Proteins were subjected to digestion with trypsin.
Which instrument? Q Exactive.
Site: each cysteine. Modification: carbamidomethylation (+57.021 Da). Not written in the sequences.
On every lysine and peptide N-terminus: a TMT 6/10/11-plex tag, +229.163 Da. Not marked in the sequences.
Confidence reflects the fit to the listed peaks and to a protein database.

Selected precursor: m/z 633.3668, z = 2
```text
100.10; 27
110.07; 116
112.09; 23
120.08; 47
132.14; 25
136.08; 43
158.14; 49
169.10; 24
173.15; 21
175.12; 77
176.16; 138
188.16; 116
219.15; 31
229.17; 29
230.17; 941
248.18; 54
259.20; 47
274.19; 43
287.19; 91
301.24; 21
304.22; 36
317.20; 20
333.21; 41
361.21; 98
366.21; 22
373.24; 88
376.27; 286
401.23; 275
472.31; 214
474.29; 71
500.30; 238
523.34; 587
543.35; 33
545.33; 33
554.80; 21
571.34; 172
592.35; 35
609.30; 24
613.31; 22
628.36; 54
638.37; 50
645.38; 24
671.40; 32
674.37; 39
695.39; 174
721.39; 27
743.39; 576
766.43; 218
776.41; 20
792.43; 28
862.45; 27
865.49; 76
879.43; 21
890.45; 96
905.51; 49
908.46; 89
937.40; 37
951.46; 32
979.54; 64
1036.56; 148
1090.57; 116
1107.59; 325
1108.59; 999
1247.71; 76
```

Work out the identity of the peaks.
376.27 -> y1, 523.34 -> y2, 638.37 -> y3, 695.39 -> y4, 766.43 -> y5, 865.49 -> y6, 979.54 -> y7, 287.19 -> b1, 401.23 -> b2, 500.30 -> b3, 571.34 -> b4, 628.36 -> b5, 743.39 -> b6, 890.45 -> b7, 259.20 -> a1, 373.24 -> a2, 472.31 -> a3, 543.35 -> a4, 862.45 -> a7, 120.08 -> immonium F, 230.17 -> intact tag

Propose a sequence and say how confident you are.
GNVAGDFK - secure

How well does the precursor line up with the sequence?
A theoretical m/z of 633.3663 puts the error at +0.7 ppm.

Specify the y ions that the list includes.
y1, y2, y3, y4, y5, y6 and y7.